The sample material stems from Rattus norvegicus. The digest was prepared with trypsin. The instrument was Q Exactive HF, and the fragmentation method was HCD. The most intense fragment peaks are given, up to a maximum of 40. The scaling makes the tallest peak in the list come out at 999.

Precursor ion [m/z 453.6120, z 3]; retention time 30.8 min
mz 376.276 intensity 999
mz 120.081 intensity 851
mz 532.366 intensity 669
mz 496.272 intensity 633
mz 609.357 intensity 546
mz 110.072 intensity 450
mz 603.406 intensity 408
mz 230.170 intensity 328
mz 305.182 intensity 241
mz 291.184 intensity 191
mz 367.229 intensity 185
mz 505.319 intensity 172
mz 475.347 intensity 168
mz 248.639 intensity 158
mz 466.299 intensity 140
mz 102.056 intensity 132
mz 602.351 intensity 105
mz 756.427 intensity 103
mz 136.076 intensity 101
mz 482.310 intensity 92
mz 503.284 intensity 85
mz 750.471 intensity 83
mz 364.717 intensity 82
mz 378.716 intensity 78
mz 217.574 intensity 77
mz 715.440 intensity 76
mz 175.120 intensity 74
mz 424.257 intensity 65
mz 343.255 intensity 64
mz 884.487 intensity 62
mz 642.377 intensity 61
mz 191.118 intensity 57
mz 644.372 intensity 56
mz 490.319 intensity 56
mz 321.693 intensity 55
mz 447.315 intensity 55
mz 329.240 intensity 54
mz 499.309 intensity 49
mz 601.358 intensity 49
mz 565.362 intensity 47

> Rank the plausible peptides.
1. (tmt)-HELFAGVK(tmt), firm

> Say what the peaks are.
[(376.276, "y1+"), (120.081, "F immonium"), (532.366, "y3+"), (496.272, "b2+"), (609.357, "b3+"), (110.072, "H immonium"), (603.406, "y4+"), (230.170, "cleaved tag"), (305.182, "b3++"), (367.229, "b1+"), (475.347, "y2+"), (248.639, "b2++"), (102.056, "E immonium"), (756.427, "b4+"), (750.471, "y5+"), (378.716, "b4++"), (884.487, "b6+")]

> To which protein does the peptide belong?
Phenylalanine--tRNA ligase, mitochondrial (Fars2, Q6AYQ3), residues 203 to 210.

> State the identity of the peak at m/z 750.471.
The signal at m/z 750.471 is annotated y5+: the last 5 residues (FAGVK), charge 1+.